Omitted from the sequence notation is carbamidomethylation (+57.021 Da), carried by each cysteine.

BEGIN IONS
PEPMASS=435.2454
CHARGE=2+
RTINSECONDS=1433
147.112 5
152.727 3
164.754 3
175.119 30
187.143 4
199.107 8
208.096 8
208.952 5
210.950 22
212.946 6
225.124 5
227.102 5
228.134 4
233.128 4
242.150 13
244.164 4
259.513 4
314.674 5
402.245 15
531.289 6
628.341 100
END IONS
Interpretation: LQPEVQR, near certain
Chemical formula: C37H64N12O12; Theoretical neutral mass: 868.4767 Da; Precursor mass error: -0.5 ppm; Backbone bonds with an ion: 4 of 6; Neutral mass: 868.476 Da; Order not shown by the fragments: L1-Q2, V5-Q6
Peak identities: 175.12 -> y1; 199.11 -> internal PE-CO; 225.12 -> b2-NH3; 227.10 -> internal PE; 228.13 -> internal VQ; 242.15 -> b2; 314.67 -> y5++; 402.25 -> y3; 531.29 -> y4; 628.34 -> y5

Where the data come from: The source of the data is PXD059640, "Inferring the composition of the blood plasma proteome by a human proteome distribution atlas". Material from Homo sapiens was analysed. Digestion: trypsin. These are HCD spectra acquired on Q Exactive.